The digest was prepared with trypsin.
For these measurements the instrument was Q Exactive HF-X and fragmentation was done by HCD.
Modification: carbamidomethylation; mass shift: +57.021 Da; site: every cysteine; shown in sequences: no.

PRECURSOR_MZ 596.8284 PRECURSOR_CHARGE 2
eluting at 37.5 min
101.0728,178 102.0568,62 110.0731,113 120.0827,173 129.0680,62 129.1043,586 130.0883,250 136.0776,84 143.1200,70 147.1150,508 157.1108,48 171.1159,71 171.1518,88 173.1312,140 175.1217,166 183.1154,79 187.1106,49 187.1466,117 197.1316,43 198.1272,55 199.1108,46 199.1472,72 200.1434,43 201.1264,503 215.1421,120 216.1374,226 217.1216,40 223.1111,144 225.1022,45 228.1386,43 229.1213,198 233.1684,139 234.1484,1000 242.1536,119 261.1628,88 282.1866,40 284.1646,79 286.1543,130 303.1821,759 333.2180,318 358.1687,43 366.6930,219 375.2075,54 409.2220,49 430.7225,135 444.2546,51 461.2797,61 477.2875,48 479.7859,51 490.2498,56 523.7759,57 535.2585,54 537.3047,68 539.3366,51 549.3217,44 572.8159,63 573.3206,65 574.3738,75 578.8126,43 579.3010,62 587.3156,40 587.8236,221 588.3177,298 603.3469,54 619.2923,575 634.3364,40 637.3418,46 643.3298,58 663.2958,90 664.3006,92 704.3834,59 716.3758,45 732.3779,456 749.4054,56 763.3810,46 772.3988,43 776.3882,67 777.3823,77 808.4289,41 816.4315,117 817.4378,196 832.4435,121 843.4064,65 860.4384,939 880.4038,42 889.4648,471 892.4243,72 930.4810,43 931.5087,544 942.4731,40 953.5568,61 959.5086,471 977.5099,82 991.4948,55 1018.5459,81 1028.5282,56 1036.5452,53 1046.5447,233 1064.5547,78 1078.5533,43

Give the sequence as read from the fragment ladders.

Precursor m/z 596.8284, charge 2+, neutral mass 1191.642 Da.

y ions in order from the C-terminus, measured from water plus a proton (19.018):
y1 147.1150: +128.0972 = K
y2 234.1484: +87.0334 = S
y3 333.2180: +99.0696 = V
y4 461.2797: +128.0617 = Q
y 1036.5452: +575.2655 = an open gap
Delta mass, final y ion to intact peptide (MH+): 156.10 = R

b ladder, read from the N-terminal end, beginning with a proton (1.007):
b2 286.1543: +285.1470 = a gap that fits E + R, or V + W (order open)
b4 490.2498: +204.0955 = a gap that fits F + G (order open)
b5 619.2923: +129.0425 = E
b6 732.3779: +113.0856 = L/I
b7 860.4384: +128.0605 = Q
b8 959.5086: +99.0702 = V
b9 1046.5447: +87.0361 = S
Spacing between the final b ion and MH+ minus water: 128.09 = K

From b 286.1543, y 1036.5452 and the neutral mass: 129.04 = E

That gives RE<204.0955>ELQVSK; these steps do not settle the rest. Any L could be I.

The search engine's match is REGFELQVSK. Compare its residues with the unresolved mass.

204.0955 = GF (calculated 204.090)
Total: 1191.625 Da calculated, 1191.642 Da from the precursor.

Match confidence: 0.99
Fragment ions:
234.1484,y2
860.4384,b7
129.1043,y1-H2O
619.2923,b5
931.5087,a8
147.1150,y1
959.5086,b8
732.3779,b6
333.2180,y3
588.3177,precursor-NH3^2+
130.0883,y1-NH3
1046.5447,b9
216.1374,y2-H2O
587.8236,precursor-H2O^2+
366.6930,b6^2+
101.0728,Q immonium
120.0827,F immonium
430.7225,b7^2+
286.1543,b2
832.4435,a7
242.1536,int LQ
1018.5459,a9
843.4064,b7-NH3
102.0568,E immonium
461.2797,y4
704.3834,a6
523.7759,b9^2+
1028.5282,b9-H2O
490.2498,b4
1036.5452,y9
444.2546,y4-NH3
187.1106,int VS
200.1434,int QV-CO
228.1386,int QV
217.1216,y2-NH3
942.4731,b8-NH3